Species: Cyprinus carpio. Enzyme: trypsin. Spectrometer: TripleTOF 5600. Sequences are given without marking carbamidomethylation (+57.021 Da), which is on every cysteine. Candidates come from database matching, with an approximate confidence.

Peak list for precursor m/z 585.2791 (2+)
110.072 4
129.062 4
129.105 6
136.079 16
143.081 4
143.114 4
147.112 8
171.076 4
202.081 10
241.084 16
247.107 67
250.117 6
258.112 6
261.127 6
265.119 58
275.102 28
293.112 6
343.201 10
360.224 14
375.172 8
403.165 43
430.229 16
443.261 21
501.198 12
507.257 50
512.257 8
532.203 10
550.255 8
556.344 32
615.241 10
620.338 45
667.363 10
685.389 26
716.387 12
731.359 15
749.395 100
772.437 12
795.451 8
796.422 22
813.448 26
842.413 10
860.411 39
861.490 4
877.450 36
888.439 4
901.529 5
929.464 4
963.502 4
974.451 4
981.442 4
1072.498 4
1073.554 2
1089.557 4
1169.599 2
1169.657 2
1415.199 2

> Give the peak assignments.
147.112 [y1 +K] | 360.224 [y3 +NV] | 507.257 [y4 +M(+15.99)] | 620.338 [y5 +L] | 749.395 [y6 +E] | 877.450 [y7 +Q] | 293.112 [b2 +EY] | 343.201 [y3-NH3] | 443.261 [y4-CH4SO] | 556.344 [y5-CH4SO] | 685.389 [y6-CH4SO] | 813.448 [y7-CH4SO] | 860.411 [y7-NH3] | 430.229 [y7-H2O++] | 275.102 [b2-H2O] | 403.165 [b3-H2O] | 532.203 [b4-H2O] | 265.119 [a2] | 261.127 [internal LM(+15.99)]

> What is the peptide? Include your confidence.
EYQELM(+15.99)NVK
Confidence: 0.99

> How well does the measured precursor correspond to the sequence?
The computed m/z is 585.2790; the error is therefore +0.2 ppm.